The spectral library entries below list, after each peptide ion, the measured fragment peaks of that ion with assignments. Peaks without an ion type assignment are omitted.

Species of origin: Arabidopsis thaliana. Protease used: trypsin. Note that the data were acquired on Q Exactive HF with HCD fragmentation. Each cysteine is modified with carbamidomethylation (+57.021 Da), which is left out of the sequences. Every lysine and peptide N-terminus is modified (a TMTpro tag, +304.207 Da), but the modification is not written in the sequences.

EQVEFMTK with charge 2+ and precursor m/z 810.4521
120.081 [94] immonium F
305.214 [771] whole tag
357.178 [64] internal-QVE
406.262 [237] a1
434.257 [1000] b1
451.320 [801] y1
534.320 [177] a2
552.368 [633] y2
562.316 [932] b2
633.389 [269] a3
661.385 [575] b3
683.408 [438] y3
762.431 [128] a4
790.427 [941] b4
830.477 [414] y4
909.499 [144] a5
937.495 [634] b5
941.513 [58] y5-H2O
959.520 [308] y5
1040.546 [52] a6
1058.597 [129] y6
1068.535 [277] b6
1169.590 [152] b7
1186.657 [95] y7
Match probability: 99%